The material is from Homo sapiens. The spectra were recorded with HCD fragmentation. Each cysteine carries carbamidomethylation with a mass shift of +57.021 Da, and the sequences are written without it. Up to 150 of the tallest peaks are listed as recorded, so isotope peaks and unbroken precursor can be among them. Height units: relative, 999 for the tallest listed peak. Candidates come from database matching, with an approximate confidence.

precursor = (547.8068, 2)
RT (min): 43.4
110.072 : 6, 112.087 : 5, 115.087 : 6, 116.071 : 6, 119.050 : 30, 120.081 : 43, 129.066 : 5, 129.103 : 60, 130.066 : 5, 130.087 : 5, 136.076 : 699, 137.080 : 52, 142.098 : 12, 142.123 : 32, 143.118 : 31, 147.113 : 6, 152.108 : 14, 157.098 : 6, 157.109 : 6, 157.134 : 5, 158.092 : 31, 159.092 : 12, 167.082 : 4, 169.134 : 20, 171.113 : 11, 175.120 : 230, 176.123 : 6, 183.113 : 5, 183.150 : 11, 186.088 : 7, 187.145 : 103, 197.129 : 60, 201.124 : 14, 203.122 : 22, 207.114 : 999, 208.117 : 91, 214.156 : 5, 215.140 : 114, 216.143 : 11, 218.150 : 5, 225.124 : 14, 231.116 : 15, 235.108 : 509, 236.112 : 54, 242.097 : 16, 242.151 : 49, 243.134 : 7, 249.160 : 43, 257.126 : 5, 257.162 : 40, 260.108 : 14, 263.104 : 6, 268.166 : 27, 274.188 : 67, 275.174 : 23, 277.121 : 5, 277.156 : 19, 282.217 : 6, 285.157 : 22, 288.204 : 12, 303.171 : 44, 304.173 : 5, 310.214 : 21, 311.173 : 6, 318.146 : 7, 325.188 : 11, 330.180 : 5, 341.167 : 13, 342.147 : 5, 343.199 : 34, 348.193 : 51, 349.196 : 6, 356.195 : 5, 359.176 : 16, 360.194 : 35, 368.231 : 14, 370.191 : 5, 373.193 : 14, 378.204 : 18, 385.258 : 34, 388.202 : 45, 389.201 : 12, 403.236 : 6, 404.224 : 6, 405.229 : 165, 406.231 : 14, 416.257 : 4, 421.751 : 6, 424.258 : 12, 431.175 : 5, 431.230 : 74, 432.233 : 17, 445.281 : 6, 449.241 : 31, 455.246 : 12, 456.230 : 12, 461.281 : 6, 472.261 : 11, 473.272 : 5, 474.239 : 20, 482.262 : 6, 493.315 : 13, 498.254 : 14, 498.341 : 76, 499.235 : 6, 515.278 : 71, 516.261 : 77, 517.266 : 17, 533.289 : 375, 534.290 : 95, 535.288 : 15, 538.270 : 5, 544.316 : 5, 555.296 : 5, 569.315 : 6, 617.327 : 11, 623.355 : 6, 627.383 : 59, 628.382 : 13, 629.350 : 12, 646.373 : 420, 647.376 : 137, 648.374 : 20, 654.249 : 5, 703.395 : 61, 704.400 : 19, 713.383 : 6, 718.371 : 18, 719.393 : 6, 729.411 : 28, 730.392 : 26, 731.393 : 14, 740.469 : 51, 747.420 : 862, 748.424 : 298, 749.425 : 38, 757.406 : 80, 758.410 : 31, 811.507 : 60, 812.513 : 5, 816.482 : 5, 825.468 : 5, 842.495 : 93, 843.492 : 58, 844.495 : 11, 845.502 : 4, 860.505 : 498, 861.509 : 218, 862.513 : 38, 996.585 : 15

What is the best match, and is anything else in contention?
AYLTIQMVR
Probability correct: 99%

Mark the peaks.
112.087 immonium R-NH3, 136.076 immonium Y, 137.080 immonium Y isotope, 157.109 y(1)-H2O, 158.092 y(1)-NH3, 175.120 y(1), 176.123 y(1) isotope, 187.145 int. LT-CO, 197.129 int. LT-H2O, 203.122 int. MV-CO, 207.114 a(2), 208.117 a(2) isotope, 214.156 int. IQ-CO, 215.140 int. LT, 216.143 int. LT isotope, 231.116 int. MV, 235.108 b(2), 236.112 b(2) isotope, 242.151 int. IQ, 249.160 int. YL-CO, 257.162 y(2)-NH3, 260.108 int. QM, 274.188 y(2), 277.156 int. YL, 325.188 int. TIQ-H2O, 330.180 b(3)-H2O, 343.199 int. TIQ, 348.193 b(3), 349.196 b(3) isotope, 359.176 int. QMV, 360.194 int. YLT-H2O, 373.193 int. IQM, 378.204 int. YLT, 388.202 y(3)-NH3, 405.229 y(3), 406.231 y(3) isotope, 421.751 y(7)-H2O++, 431.230 b(4)-H2O, 432.233 b(4)-H2O isotope, 449.241 b(4), 472.261 int. IQMV, 474.239 int. TIQM, 515.278 y(4)-H2O, 516.261 y(4)-NH3, 517.266 y(4)-NH3 isotope, 533.289 y(4), 534.290 y(4) isotope, 535.288 y(4) 2nd isotope, 544.316 b(5)-H2O, 629.350 y(5)-NH3, 646.373 y(5), 647.376 y(5) isotope, 648.374 y(5) 2nd isotope, 729.411 y(6)-H2O, 730.392 y(6)-NH3, 731.393 y(6)-NH3 isotope, 747.420 y(6), 748.424 y(6) isotope, 749.425 y(6) 2nd isotope, 842.495 y(7)-H2O, 843.492 y(7)-H2O isotope, 844.495 y(7)-H2O 2nd isotope, 845.502 y(7)-H2O 3rd isotope, 860.505 y(7), 861.509 y(7) isotope, 862.513 y(7) 2nd isotope